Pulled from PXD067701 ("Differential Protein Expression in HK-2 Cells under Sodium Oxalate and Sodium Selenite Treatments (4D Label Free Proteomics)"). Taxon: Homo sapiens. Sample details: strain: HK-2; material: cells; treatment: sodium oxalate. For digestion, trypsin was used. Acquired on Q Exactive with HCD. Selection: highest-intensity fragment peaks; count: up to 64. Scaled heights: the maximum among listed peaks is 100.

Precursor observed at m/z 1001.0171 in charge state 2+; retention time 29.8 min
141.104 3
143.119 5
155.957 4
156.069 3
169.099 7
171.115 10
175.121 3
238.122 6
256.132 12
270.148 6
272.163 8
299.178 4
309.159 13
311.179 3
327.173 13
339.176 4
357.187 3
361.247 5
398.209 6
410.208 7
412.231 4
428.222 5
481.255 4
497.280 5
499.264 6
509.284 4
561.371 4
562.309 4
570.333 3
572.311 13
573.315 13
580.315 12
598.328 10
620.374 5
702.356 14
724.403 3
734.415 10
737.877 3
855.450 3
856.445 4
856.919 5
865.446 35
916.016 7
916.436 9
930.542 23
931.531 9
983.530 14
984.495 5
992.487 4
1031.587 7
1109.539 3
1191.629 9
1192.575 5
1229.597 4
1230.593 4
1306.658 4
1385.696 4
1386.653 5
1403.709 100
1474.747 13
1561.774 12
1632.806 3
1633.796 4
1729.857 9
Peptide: AVTPASAPDC[Carbamidomethyl]TPVNSATTLK - confident, 99%
Modifications: carbamidomethylation on C10 | Theoretical neutral mass: 1999.9885 Da | Precursor mass error: +15.6 ppm | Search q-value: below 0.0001 | Taxon: Homo sapiens | Neutral mass: 2000.020 Da | Order not shown by the fragments: A1-V2, P12-V13, S15-T17, T18-K20
Assignments: 141.10 int. PA-CO, 143.12 a2, 169.10 int. PA, 171.12 b2, 238.12 int. PAS-H2O, 256.13 int. PAS, 270.15 int. TPA, 272.16 b3, 327.17 int. PASA, 361.25 y3, 398.21 int. PVNS, 509.28 b6-H2O, 570.33 a7, 580.32 b7-H2O, 598.33 b7, 620.37 y6, 702.36 y13++, 734.42 y7, 737.88 y14++, 856.45 y17-H2O++, 856.92 y17-NH3++, 865.45 y17++, 930.54 y9, 992.49 p-NH3++, 1031.59 y10, 1191.63 y11, 1306.66 y12, 1385.70 y13-H2O, 1386.65 y13-NH3, 1403.71 y13, 1474.75 y14, 1561.77 y15, 1632.81 y16, 1633.80 y16 iso1, 1729.86 y17